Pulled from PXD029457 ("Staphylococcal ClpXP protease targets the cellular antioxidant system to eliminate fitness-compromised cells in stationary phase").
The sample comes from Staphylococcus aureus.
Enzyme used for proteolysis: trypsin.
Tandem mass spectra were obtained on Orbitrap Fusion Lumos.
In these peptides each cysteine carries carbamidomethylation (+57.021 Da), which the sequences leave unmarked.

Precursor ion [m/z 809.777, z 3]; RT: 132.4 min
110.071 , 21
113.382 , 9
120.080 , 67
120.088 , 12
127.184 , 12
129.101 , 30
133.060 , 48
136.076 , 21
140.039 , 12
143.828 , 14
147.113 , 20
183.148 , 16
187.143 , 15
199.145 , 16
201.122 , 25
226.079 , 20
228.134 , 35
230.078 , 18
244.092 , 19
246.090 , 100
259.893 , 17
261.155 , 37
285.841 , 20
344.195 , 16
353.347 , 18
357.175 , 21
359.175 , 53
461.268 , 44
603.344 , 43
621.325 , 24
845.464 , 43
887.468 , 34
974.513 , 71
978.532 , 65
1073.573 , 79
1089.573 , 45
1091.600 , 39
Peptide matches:
- MNIIDQVK(but)QTLVEEIAASINK: 0.35
Measured neutral mass: 2426.309 Da
Matched peaks:
mz,ion
147.113,y1+ +K
261.155,y2+ +N
461.268,y4+ +SI
603.344,y6+ +AA
845.464,y8+ +EI
974.513,y9+ +E
1073.573,y10+ +V
978.532,y17++
1091.600,y19++ +II
246.090,b2+ +MN
359.175,b3+ +I
621.325,b10++
129.101,y1-H2O+
201.122,SI internal
228.134,NI internal
244.092,DQ internal
357.175,IDQ internal